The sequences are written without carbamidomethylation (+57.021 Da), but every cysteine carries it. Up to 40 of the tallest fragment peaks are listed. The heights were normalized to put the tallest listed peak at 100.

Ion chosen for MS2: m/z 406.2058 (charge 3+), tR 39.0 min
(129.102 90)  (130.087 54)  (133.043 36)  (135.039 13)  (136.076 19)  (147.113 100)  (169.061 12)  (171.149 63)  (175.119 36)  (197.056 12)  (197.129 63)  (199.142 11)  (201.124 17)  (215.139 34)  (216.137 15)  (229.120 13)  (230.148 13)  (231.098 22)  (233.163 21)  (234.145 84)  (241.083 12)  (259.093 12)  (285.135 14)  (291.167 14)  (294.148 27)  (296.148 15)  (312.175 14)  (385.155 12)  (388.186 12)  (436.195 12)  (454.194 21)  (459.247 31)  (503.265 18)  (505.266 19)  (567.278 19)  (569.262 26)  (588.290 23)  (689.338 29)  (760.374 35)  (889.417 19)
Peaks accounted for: 175.119 is y1+; 312.175 is y2+; 459.247 is y3+; 588.290 is y4+; 689.338 is y5+; 760.374 is y6+; 889.417 is y7+; 199.142 is b2+; 171.149 is a2+
Match: VVEEATEFHR (firm, 99%)
Modifications: none
Precursor mass error: +5.9 ppm
Matched intensity: 23%
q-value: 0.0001
Neutral mass: 1215.596 Da
Order not shown by the fragments: none

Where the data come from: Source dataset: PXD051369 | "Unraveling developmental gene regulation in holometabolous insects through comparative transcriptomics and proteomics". The sample derives from Bombyx mori. Recorded for this sample: material: whole animal; time: pupa, day 3 post-pupation; stage: pupa. Protein digestion was performed with trypsin. Run on Orbitrap Exploris 480, fragmented with HCD.